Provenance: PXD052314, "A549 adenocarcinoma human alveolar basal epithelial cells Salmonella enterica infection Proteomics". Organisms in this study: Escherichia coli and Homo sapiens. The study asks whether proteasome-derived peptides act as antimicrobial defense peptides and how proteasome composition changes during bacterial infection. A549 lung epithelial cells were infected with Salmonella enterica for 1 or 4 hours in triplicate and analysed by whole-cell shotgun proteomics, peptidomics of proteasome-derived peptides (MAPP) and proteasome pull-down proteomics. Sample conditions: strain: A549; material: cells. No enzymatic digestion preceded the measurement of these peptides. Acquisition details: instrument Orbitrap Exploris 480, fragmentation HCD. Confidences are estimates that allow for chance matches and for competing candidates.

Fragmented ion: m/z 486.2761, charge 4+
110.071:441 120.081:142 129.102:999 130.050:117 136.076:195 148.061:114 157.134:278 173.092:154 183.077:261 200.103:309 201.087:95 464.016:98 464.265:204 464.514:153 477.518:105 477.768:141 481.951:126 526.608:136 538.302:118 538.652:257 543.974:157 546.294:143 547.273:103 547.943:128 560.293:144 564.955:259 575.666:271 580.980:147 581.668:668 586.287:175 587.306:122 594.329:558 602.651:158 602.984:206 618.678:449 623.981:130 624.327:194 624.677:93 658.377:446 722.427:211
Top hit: AQEAVKKGSTAVGVRGRDI
Reliability: very likely, 90%
Modifications: none | Calculated mass: 1941.0756 Da | Intensity explained: 31% | Bond coverage: 5 of 18 | Protein: Proteasome subunit alpha type-7 (PSMA7, O14818) | Species: Homo sapiens | Measured neutral mass: 1941.075 Da | Residues the ladder does not order: A1-Q2, A4-V5, G8-I19
Peak labels: b2-17 at 183.077, b2 at 200.103, y14(3+) at 481.951, y16(3+) at 538.652, y17(3+) at 581.668, y12(2+) at 594.329, y13(2+) at 658.377, y14(2+) at 722.427